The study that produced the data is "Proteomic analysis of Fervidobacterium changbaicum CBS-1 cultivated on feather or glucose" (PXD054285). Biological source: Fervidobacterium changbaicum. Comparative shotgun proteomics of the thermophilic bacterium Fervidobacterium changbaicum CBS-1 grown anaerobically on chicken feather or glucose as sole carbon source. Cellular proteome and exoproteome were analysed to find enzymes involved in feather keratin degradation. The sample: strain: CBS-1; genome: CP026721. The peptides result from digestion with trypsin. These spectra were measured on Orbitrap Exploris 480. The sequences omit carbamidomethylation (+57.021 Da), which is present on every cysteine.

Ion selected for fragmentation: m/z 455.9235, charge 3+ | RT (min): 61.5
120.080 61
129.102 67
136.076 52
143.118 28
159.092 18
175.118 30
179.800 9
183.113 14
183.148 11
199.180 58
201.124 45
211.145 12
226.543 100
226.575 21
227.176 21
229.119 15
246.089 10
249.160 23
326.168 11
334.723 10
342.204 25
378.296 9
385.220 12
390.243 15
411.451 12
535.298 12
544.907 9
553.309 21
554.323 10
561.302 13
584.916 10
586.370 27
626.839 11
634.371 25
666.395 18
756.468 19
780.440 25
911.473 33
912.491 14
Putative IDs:
* LIEVMNLYSKR [almost certain]
Modifications: none
Calculated monoisotopic mass: 1364.7486 Da
Precursor mass error: +0.0 ppm
Share of listed intensity explained: 34%
Cleavages seen: 8 of 10
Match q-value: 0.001
From protein: Bifunctional NAD(P)H-hydrate repair enzyme (nnrE, A0AAE5XAK4)
Location: 147-157
Measured neutral mass: 1364.749 Da
Order taken from the database: E3-V4, S9-K10
What each peak is: 175.118 [y1], 390.243 [y3], 553.309 [y4], 666.395 [y5], 780.440 [y6], 911.473 [y7], 626.839 [y10^2], 227.176 [b2], 535.298 [y4-H2O], 199.180 [a2], 342.204 [internal IEV], 136.076 [Imm-Y]